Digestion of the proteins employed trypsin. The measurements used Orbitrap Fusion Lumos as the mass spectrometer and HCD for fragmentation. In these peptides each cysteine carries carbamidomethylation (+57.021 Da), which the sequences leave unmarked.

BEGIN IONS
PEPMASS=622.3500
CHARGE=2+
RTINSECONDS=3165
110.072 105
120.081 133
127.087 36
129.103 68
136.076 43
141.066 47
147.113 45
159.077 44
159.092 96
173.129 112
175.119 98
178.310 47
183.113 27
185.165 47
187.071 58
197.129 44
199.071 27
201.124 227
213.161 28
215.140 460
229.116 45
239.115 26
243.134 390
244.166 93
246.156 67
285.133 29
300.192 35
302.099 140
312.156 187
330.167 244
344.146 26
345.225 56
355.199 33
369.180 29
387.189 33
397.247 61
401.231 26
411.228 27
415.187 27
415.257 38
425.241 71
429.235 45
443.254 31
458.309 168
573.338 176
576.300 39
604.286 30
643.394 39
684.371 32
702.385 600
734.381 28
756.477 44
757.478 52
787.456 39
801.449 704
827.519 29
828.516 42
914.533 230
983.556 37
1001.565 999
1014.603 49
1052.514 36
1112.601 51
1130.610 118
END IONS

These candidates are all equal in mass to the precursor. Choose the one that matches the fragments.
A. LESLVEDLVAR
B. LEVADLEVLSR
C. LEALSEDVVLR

LESLVEDLVAR (A).

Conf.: 0.99
Peak assignments:
173.129	internal SL-CO
175.119	y1
183.113	internal SL-H2O
185.165	internal LV-CO
201.124	internal SL
213.161	internal LV
215.140	a2
243.134	b2
246.156	y2
300.192	internal SLV
312.156	b3-H2O
330.167	b3
344.146	internal VED
345.225	y3
401.231	y7(2+)
415.257	a4
425.241	b4-H2O
429.235	internal ESLV
443.254	b4
458.309	y4
573.338	y5
684.371	y6-H2O
702.385	y6
801.449	y7
914.533	y8
983.556	y9-H2O
1001.565	y9
1112.601	y10-H2O
1130.610	y10